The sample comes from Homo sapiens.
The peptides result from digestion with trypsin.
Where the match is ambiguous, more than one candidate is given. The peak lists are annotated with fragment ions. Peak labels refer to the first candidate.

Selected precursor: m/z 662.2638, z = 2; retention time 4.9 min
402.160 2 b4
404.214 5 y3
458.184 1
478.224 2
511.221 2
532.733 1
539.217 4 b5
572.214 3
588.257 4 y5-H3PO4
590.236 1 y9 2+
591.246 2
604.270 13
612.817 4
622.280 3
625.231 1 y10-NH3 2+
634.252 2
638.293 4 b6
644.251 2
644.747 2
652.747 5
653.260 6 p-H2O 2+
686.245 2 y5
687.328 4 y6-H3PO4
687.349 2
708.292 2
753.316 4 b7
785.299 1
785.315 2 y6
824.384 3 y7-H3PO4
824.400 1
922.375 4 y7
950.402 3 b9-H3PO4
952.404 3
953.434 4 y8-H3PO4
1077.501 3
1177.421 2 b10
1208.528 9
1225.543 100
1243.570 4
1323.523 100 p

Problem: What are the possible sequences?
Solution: GSQEHVDS(+79.97)QEK
How sure: 0.99

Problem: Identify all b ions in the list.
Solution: b4, b5, b6, b7 and b10.

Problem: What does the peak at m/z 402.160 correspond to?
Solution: The signal at m/z 402.160 is annotated b4: the first 4 residues (GSQE), charge 1+.